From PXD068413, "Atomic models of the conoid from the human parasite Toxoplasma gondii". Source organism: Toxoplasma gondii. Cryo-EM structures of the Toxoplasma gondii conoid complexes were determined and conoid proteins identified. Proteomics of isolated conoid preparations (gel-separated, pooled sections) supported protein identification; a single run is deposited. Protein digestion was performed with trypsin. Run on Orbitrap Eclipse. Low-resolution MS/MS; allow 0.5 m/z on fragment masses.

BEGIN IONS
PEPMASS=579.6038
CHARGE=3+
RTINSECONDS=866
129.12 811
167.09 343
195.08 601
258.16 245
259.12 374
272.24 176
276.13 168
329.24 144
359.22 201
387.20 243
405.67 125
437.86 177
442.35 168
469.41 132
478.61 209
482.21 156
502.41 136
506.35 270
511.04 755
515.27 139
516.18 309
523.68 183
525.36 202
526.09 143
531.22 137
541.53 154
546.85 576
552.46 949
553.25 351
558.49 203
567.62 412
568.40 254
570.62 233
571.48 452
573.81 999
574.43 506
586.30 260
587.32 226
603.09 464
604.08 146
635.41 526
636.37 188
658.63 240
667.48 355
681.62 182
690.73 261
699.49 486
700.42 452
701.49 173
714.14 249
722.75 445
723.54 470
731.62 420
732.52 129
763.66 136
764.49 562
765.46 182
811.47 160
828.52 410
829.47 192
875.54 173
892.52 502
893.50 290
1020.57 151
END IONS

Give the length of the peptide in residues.
The peptide has 14 residues.

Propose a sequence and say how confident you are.
QM[Oxidation]QEALKQEEM[Oxidation]SPR
Match probability: 0.99

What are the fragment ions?
272.24 [y2], 359.22 [y3], 506.35 [y4], 635.41 [y5], 764.49 [y6], 892.52 [y7], 1020.57 [y8], 511.04 [y8^2], 567.62 [y9^2], 603.09 [y10^2], 667.48 [y11^2], 731.62 [y12^2], 276.13 [b2], 258.16 [b2-18], 387.20 [b3-17], 515.27 [b4-18], 586.30 [b5-18], 573.81 [precursor-18^3], 636.37 [y5 iso1], 765.46 [y6 iso1], 893.50 [y7 iso1]